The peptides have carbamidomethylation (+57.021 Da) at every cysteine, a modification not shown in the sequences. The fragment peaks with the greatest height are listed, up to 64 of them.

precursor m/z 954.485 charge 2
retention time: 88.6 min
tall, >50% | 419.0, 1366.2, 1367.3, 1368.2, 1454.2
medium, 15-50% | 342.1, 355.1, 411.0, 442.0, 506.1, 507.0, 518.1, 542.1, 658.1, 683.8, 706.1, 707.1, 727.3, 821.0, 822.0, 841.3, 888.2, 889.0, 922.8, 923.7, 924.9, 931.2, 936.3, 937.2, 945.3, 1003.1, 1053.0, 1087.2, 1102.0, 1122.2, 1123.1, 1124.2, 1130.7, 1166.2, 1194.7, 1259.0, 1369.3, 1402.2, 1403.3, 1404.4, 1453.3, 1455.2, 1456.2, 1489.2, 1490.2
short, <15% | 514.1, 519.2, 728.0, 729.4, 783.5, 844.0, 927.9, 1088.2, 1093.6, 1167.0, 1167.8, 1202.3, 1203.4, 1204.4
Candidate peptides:
1. LLDISPFGLMDSLSPM[+15.9949]R: 99%
Intensity explained: 26%
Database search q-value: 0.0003
Stretches of unproven order: P6-F7, G8-M10, S12-L13, P15-R17
Labelled peaks: 419.0 is y3; 506.1 is y4; 727.3 is y13(2+); 841.3 is y15(2+); 683.8 is y12(2+); 542.1 is b5; 706.1 is y6; 1087.2 is b10; 507.0 is y4 isotope; 1122.2 is y10; 342.1 is b3; 1123.1 is y10 isotope; 945.3 is precursor-18(2+); 1088.2 is b10 isotope; 1202.3 is b11; 1203.4 is b11 isotope; 514.1 is a5

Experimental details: For digestion, trypsin was used. Fragmentation method: CID. Fragments were measured at unit resolution, so match them within 0.5 m/z.